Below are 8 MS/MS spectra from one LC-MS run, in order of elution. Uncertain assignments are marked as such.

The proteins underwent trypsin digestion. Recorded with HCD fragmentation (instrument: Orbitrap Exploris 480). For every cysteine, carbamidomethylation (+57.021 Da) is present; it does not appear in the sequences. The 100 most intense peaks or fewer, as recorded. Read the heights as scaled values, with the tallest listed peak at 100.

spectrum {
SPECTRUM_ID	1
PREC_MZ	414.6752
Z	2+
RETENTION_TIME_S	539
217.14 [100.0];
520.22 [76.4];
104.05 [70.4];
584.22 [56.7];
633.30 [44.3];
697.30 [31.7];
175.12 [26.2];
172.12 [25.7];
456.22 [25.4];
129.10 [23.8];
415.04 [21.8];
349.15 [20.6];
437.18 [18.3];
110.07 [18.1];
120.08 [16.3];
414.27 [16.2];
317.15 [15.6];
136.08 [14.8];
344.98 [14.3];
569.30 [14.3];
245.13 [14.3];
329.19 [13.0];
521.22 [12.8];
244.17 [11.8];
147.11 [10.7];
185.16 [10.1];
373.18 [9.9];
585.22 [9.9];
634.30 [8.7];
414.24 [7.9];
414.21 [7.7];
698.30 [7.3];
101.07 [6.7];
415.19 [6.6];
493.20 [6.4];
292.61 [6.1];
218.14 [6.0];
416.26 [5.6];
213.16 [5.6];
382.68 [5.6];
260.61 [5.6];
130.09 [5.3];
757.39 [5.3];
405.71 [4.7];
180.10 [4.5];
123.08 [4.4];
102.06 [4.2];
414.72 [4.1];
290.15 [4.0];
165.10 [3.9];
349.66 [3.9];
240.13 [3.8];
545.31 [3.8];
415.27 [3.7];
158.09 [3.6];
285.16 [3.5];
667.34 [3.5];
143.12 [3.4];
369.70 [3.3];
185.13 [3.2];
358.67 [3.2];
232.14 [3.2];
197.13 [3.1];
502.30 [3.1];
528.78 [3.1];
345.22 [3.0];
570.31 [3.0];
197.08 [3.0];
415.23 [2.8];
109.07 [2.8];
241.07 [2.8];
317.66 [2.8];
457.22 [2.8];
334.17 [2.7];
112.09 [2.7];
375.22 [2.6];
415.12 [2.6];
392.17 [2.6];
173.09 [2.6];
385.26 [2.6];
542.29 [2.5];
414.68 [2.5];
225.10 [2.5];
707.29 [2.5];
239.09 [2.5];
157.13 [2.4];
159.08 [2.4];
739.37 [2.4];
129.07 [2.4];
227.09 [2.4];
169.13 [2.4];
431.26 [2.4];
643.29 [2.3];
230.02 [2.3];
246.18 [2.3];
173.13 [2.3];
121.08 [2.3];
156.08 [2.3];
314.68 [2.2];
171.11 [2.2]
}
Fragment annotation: none made
First choice: unidentified

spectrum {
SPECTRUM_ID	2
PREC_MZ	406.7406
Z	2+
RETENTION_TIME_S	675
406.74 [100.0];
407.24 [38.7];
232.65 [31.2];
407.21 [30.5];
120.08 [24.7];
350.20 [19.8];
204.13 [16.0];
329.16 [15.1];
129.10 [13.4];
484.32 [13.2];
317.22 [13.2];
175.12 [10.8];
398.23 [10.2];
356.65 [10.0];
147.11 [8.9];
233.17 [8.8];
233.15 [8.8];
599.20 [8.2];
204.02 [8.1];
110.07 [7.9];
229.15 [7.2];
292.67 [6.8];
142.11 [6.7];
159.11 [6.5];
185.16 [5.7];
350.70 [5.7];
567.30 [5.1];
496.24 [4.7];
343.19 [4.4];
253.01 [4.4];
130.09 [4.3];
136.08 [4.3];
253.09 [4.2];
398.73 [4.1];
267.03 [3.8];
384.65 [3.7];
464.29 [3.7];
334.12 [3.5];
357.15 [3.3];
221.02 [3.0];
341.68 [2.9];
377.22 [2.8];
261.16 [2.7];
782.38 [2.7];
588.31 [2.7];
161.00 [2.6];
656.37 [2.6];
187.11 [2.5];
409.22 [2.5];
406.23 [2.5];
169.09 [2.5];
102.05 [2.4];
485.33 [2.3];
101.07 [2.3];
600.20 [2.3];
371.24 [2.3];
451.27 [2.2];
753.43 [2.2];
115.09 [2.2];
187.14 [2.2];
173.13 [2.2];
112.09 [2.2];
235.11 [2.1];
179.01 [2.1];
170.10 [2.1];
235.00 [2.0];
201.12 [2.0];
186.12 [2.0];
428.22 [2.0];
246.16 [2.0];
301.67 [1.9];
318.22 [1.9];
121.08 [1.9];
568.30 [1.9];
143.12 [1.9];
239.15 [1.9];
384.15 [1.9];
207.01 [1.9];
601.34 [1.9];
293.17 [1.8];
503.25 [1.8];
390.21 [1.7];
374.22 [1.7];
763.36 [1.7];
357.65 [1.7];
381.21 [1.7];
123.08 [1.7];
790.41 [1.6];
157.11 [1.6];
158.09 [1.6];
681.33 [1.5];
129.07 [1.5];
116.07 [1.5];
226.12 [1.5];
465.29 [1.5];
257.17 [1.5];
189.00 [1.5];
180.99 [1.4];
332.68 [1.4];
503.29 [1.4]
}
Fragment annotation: none made
First choice: no confident match

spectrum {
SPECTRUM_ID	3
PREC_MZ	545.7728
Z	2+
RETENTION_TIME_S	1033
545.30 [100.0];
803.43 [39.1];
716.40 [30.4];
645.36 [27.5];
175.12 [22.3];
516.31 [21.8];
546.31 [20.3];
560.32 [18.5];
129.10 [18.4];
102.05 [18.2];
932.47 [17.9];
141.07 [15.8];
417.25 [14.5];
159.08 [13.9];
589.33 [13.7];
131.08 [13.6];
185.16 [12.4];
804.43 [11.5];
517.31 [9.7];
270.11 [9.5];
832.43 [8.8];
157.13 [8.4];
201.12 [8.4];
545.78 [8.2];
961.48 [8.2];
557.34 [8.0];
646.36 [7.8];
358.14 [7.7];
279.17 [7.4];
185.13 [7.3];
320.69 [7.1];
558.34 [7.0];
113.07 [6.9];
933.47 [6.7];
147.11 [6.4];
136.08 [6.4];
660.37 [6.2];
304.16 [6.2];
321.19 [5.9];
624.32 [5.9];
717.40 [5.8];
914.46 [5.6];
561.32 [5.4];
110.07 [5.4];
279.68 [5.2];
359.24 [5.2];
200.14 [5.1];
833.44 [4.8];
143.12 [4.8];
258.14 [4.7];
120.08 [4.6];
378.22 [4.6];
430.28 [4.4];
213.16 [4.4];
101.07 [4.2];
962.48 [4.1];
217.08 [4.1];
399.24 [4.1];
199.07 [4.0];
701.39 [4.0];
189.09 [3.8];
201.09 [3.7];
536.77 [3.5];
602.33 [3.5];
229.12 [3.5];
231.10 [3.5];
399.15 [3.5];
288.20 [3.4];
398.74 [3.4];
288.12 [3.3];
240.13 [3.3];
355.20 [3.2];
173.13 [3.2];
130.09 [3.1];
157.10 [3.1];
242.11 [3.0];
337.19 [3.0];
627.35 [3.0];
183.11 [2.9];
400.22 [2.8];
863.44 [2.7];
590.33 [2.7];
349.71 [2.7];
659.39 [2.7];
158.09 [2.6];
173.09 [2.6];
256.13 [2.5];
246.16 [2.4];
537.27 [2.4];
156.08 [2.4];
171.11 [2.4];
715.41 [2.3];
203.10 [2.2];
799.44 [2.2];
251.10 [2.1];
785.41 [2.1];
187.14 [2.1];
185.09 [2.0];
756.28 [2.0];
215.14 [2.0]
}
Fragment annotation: 102.05 is imm E, 131.08 is a2, 141.07 is b2-H2O, 158.09 is y1-NH3, 159.08 is b2, 173.09 is int AE-CO, 175.12 is y1, 185.16 is int VI-CO, 189.09 is int ES-CO, 199.07 is int ES-H2O, 201.09 is int AE, 201.12 is int EV-CO, 203.10 is int TE-CO, 213.16 is int VI, 217.08 is int ES, 229.12 is int EV, 231.10 is int TE, 270.11 is b3-H2O, 288.12 is b3, 304.16 is y2, 399.24 is y3-H2O, 400.22 is y3-NH3, 417.25 is y3, 516.31 is y4, 517.31 is y4 M+1, 536.77 is prec-H2O++, 537.27 is prec-H2O++ M+1, 627.35 is y5-H2O, 645.36 is y5, 646.36 is y5 M+1, 716.40 is y6, 717.40 is y6 M+1, 785.41 is y7-H2O, 803.43 is y7, 804.43 is y7 M+1, 914.46 is y8-H2O, 932.47 is y8, 933.47 is y8 M+1
First choice: GTESAEVIER
How sure: almost certain, 99%
Mods: none
Calculated mass: 1089.5302 Da

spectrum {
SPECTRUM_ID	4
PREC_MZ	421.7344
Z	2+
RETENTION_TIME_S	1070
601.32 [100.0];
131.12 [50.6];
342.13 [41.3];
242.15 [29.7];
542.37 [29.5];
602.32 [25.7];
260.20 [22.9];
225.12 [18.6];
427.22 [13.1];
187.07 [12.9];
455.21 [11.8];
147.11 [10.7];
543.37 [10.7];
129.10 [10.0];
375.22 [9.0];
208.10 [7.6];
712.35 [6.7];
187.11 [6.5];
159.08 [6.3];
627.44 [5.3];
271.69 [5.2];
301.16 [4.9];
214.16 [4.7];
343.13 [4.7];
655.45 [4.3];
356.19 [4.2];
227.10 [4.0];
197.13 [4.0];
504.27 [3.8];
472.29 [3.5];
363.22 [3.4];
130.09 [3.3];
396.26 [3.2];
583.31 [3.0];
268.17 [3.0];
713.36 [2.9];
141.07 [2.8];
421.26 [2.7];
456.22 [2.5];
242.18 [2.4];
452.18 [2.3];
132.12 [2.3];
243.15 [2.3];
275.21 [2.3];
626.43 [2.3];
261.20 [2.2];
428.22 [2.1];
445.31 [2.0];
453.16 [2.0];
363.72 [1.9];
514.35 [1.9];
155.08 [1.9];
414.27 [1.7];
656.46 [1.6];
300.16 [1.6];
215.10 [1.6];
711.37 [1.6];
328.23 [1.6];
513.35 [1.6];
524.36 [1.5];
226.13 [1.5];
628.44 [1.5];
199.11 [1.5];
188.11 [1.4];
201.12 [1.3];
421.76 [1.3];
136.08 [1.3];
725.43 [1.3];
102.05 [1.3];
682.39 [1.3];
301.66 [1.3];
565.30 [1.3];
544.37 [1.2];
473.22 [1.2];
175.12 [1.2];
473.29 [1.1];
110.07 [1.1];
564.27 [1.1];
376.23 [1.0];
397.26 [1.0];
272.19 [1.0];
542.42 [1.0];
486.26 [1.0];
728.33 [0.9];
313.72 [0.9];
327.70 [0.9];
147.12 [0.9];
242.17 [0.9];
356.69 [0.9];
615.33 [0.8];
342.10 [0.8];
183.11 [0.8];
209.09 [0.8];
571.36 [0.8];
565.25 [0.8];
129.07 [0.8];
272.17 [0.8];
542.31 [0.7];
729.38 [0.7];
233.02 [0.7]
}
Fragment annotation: 102.05 is imm E, 129.10 is y1-H2O, 130.09 is y1-NH3, 147.11 is y1, 199.11 is int PE-CO, 209.09 is int PE-H2O, 214.16 is a2, 225.12 is b2-NH3, 226.13 is b2-NH3 M+1, 227.10 is int PE, 242.15 is b2, 242.18 is y2-H2O, 243.15 is b2 M+1, 260.20 is y2, 261.20 is y2 M+1, 301.16 is y5++, 301.66 is y5++ M+1, 342.13 is int PED, 343.13 is int PED M+1, 356.19 is y6-H2O++, 356.69 is y6-H2O++ M+1, 375.22 is y3, 376.23 is y3 M+1, 455.21 is int PEDI, 456.22 is int PEDI M+1, 486.26 is y4-H2O, 504.27 is y4, 583.31 is y5-H2O, 601.32 is y5, 602.32 is y5 M+1, 711.37 is y6-H2O, 712.35 is y6-NH3, 713.36 is y6-NH3 M+1, 729.38 is y6
First choice: LQPEDIK
How sure: about even, 45%
Other possibilities: IQPEDLK [about even, 45%]
Mass alone cannot separate the I and L versions.

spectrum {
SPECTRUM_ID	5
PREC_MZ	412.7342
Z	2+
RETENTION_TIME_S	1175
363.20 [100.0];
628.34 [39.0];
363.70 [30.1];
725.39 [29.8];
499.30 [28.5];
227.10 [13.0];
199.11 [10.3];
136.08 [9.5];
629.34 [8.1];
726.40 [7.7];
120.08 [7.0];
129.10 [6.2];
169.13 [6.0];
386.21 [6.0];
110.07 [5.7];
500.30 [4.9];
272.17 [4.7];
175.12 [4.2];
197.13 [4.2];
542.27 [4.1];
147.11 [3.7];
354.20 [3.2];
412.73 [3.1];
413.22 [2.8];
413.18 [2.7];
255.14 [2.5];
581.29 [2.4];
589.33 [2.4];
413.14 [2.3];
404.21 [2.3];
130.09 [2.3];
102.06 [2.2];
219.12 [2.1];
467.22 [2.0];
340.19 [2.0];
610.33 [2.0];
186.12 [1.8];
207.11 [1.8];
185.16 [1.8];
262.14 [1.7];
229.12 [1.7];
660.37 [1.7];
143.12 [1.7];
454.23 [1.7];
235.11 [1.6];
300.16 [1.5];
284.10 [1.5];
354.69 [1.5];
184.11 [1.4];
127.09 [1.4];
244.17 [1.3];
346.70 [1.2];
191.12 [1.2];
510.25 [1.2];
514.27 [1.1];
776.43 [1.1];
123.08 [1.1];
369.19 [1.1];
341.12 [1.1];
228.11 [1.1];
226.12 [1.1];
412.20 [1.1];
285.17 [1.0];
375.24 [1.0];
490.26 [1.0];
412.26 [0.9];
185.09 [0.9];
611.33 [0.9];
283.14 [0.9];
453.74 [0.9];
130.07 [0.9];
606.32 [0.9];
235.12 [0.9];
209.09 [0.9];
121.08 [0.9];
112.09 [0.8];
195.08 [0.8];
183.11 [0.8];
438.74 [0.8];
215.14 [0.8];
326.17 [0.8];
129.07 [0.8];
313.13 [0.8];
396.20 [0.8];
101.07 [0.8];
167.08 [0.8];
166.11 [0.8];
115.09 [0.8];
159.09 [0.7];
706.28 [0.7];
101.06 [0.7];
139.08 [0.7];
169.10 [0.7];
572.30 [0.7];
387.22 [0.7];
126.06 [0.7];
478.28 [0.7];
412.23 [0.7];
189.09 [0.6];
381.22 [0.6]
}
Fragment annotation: 102.06 is imm E, 112.09 is imm R-NH3, 169.13 is a2, 175.12 is y1, 197.13 is b2, 199.11 is int PE-CO, 209.09 is int PE-H2O, 227.10 is int PE, 228.11 is int PE M+1, 255.14 is y2-NH3, 272.17 is y2, 326.17 is b3, 340.19 is int PEL, 354.20 is y6-H2O++, 354.69 is y6-NH3++, 363.20 is y6++, 363.70 is y6++ M+1, 369.19 is y3-NH3, 386.21 is y3, 387.22 is y3 M+1, 412.73 is prec++, 454.23 is int PELN, 499.30 is y4, 500.30 is y4 M+1, 610.33 is y5-H2O, 628.34 is y5, 629.34 is y5 M+1, 725.39 is y6, 726.40 is y6 M+1
First choice: VPELNPR
How sure: almost certain, 98%
Mods: none
Calculated mass: 823.4552 Da

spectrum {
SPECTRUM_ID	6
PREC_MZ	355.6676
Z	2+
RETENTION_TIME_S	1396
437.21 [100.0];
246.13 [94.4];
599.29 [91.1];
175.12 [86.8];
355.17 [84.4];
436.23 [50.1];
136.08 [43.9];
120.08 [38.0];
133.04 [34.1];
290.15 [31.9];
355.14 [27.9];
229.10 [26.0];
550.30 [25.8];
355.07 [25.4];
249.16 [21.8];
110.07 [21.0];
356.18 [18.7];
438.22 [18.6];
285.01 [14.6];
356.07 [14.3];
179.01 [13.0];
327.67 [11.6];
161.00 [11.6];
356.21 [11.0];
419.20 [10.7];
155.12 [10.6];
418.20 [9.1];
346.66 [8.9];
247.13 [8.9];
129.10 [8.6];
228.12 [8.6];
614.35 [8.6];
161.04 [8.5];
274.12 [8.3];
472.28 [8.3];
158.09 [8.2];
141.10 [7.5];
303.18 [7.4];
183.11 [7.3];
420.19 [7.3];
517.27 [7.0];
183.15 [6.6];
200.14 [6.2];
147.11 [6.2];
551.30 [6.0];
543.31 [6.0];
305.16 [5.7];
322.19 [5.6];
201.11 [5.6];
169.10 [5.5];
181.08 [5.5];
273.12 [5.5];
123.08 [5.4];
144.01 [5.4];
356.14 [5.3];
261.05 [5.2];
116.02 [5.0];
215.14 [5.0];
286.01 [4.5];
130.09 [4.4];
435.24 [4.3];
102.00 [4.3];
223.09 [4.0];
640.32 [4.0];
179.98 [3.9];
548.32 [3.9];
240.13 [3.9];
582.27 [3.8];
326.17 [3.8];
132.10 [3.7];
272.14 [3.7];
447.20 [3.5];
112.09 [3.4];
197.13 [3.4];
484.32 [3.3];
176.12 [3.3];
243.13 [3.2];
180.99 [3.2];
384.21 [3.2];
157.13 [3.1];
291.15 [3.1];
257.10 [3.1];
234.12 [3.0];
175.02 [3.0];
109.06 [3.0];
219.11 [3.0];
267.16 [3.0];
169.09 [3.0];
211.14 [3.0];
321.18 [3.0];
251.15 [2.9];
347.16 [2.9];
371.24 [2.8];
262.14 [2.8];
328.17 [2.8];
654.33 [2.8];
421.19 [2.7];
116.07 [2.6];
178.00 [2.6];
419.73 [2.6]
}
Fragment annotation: none made
First choice: none found

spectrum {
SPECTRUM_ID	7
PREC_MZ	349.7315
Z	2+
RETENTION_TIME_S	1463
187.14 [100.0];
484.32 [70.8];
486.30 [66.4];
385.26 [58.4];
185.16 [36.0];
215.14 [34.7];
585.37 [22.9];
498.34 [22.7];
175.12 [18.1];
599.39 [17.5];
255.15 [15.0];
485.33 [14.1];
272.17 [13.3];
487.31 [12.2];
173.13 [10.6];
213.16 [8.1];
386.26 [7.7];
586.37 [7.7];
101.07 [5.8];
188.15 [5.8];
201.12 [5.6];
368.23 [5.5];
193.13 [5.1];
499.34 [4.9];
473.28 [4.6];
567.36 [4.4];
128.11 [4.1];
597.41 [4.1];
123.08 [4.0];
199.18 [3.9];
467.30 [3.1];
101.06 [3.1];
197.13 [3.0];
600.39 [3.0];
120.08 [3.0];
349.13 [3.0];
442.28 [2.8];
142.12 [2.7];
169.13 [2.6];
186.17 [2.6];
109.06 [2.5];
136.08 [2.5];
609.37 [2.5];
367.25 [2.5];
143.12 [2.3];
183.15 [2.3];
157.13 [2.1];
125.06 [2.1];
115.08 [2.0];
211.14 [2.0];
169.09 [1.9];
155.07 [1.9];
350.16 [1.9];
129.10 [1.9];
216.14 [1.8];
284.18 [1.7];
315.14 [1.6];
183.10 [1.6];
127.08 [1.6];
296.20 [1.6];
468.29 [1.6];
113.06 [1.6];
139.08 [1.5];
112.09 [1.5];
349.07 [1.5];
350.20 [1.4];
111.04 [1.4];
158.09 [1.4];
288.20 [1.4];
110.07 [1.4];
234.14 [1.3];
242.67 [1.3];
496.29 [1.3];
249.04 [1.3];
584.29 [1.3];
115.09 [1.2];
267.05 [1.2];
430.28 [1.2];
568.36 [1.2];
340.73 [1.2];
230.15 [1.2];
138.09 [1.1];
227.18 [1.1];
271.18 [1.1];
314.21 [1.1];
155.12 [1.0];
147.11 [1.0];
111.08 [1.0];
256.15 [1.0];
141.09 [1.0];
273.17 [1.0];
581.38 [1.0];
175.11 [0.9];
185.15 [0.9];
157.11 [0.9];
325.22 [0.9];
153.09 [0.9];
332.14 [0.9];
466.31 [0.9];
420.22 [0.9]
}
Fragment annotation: none made
First choice: none found

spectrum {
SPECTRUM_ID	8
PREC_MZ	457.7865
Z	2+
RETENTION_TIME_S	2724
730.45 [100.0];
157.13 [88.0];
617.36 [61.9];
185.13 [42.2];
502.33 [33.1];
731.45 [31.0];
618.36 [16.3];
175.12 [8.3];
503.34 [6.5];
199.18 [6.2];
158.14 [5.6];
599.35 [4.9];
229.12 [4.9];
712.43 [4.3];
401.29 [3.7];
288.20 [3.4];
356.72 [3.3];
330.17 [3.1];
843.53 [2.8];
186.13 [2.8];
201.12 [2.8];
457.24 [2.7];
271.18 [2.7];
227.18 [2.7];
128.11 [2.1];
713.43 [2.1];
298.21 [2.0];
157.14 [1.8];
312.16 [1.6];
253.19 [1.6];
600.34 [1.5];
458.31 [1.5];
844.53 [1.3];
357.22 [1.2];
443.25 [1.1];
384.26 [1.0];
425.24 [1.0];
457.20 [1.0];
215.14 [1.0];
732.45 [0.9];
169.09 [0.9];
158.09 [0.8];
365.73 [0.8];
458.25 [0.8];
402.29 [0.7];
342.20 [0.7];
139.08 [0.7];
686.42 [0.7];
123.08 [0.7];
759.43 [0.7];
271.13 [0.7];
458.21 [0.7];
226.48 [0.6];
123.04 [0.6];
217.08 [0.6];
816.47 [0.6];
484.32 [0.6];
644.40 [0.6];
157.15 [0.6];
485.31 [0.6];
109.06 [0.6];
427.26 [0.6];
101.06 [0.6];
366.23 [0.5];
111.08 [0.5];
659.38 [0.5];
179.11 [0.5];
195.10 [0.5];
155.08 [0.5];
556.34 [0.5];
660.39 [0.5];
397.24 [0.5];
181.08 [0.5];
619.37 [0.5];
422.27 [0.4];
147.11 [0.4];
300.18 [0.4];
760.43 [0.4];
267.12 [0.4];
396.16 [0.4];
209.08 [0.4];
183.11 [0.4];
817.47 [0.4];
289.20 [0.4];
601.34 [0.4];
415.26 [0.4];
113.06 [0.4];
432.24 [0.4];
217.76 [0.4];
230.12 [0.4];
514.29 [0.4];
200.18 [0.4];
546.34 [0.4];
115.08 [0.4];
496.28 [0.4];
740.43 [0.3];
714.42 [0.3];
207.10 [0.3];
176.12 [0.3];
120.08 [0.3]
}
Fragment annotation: 157.13 is a2, 158.09 is y1-NH3, 175.12 is y1, 176.12 is y1 M+1, 185.13 is b2, 186.13 is b2 M+1, 199.18 is int LL-CO, 200.18 is int LL-CO M+1, 201.12 is int LD-CO, 215.14 is int TL, 217.08 is int DT, 227.18 is int LL, 229.12 is int LD, 230.12 is int LD M+1, 271.18 is y2-NH3, 288.20 is y2, 289.20 is y2 M+1, 298.21 is b3, 300.18 is y5-H2O++, 312.16 is int LDT-H2O, 330.17 is int LDT, 342.20 is int LLD, 356.72 is y6-H2O++, 357.22 is y6-H2O++ M+1, 365.73 is y6++, 366.23 is y6++ M+1, 384.26 is y3-NH3, 401.29 is y3, 402.29 is y3 M+1, 422.27 is y7++, 443.25 is int LLDT, 484.32 is y4-H2O, 485.31 is y4-NH3, 496.28 is b5-H2O, 502.33 is y4, 503.34 is y4 M+1, 514.29 is b5, 599.35 is y5-H2O, 617.36 is y5, 618.36 is y5 M+1, 619.37 is y5 M+2, 712.43 is y6-H2O, 730.45 is y6, 731.45 is y6 M+1, 732.45 is y6 M+2, 843.53 is y7, 844.53 is y7 M+1
First choice: ALLDTLLR
How sure: almost certain, 98%
Mods: none
Calculated mass: 913.5597 Da